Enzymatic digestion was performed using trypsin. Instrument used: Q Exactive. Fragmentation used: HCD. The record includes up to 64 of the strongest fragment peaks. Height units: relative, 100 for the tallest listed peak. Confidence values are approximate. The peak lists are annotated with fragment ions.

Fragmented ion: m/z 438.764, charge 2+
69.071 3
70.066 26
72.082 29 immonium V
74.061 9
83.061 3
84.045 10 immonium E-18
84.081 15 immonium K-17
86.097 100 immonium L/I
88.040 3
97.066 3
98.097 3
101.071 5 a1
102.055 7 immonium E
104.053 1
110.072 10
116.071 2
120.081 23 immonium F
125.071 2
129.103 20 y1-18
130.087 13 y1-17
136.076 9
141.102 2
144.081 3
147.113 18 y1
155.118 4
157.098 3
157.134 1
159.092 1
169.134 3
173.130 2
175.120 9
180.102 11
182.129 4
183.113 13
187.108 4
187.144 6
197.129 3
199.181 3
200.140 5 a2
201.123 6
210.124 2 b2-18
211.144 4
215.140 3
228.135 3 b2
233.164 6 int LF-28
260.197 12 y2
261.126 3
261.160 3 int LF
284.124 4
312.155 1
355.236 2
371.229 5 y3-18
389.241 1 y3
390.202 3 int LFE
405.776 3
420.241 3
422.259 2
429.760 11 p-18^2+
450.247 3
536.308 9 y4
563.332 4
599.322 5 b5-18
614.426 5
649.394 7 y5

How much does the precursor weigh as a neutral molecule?
It is 875.513 Da, since (m/z − 1.00728) × 2 gives that value.

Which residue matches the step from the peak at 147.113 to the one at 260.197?
The difference is 113.084, which corresponds to leucine or isoleucine (L/I), residue mass 113.084.

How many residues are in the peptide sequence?
Its length is 7 residues.

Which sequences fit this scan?
QVLFELK (very high)